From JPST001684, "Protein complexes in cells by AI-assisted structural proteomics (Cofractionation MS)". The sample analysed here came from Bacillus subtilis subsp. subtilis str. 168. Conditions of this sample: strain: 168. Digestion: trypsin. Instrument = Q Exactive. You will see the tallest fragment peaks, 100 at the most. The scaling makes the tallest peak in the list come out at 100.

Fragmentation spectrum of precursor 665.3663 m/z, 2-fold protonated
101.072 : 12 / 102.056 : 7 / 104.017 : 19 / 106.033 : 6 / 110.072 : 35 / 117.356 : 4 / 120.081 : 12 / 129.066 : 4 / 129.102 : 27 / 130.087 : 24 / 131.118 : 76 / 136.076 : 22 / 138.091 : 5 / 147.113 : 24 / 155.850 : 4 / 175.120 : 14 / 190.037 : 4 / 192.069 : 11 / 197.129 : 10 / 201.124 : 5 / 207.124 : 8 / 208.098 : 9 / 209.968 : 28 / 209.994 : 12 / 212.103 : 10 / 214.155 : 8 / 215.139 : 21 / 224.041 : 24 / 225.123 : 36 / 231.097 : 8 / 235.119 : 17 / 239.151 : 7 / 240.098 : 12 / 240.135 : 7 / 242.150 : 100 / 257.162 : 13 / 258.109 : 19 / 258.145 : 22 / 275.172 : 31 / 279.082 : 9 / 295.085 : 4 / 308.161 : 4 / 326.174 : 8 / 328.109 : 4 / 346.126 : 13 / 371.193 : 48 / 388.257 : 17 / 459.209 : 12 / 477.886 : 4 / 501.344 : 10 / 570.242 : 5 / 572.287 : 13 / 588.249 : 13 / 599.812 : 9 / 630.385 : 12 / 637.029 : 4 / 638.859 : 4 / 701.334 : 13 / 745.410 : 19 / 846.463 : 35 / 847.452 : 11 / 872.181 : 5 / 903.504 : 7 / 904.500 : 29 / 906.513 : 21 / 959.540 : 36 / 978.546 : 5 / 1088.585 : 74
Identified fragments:
147.113 → y1 +K
275.172 → y2 +Q
388.257 → y3 +I
501.344 → y4 +L
630.385 → y5 +E
745.410 → y6 +D
846.463 → y7 +T
959.540 → y8 +I
1088.585 → y9 +E
242.150 → b2 +IQ
371.193 → b3 +E
129.102 → y1-H2O
130.087 → y1-NH3
257.162 → y2-H2O
258.145 → y2-NH3
225.123 → b2-NH3
214.155 → a2
197.129 → internal IT-H2O
215.139 → internal IT
240.098 → internal QE-H2O
258.109 → internal QE
346.126 → internal TDE
459.209 → internal EITD
101.072 → Imm-Q
102.056 → Imm-E
Peptide matches: {"IQEITDELIQK": "99%"}
PTMs: none; Calculated monoisotopic mass: 1328.7187 Da; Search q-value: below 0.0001; Source protein: Putative cytochrome P450 YjiB (yjiB, O34374); Position in protein: 112-122; Precursor neutral mass: 1328.718 Da; Residues whose order the peaks leave open: I1-Q2